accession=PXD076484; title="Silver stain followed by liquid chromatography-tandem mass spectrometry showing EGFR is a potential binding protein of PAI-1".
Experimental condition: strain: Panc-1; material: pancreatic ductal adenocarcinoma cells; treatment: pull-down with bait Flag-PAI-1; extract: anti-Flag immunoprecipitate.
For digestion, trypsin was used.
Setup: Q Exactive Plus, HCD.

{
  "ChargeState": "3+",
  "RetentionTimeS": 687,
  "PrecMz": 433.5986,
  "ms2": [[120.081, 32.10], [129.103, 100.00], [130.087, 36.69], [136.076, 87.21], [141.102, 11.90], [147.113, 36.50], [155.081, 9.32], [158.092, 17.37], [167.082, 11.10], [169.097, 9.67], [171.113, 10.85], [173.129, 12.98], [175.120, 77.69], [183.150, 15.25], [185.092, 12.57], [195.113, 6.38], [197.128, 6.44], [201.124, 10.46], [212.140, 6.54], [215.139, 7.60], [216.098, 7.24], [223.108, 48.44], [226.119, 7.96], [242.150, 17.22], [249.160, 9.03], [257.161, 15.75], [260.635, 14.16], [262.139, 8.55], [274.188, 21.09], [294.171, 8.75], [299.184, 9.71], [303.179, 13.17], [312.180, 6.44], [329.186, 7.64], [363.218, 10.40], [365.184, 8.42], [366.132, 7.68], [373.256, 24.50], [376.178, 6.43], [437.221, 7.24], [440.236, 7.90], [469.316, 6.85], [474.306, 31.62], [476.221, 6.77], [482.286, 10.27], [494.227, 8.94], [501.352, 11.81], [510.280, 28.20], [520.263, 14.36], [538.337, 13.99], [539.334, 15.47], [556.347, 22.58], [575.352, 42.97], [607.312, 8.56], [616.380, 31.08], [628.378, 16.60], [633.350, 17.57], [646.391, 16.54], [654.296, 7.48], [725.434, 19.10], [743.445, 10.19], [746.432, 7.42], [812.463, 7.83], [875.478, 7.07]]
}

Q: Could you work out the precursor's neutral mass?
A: 1297.774 Da. Working: subtract the proton mass 1.00728 from the m/z, then multiply by 3.

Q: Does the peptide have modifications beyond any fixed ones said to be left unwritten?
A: None to report.

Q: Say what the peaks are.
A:
* 158.092 = y1-NH3
* 175.120 = y1
* 257.161 = y2-NH3
* 274.188 = y2
* 329.186 = int(LQS)
* 363.218 = y7-H2O²⁺
* 373.256 = y3
* 469.316 = b4
* 474.306 = y4
* 538.337 = b5-H2O
* 556.347 = b5
* 575.352 = y5
* 628.378 = y6-H2O
* 646.391 = y6
* 725.434 = y7-H2O
* 743.445 = y7
* 812.463 = y8-H2O

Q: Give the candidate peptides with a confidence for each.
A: KVLQSPATTVVR
ID confidence: 0.99
Probably mixed in: HRPELIEYDK (3+), giving y1 147.113, y2 262.139, b4 520.263, b5 633.350, b6 746.432, b7 875.478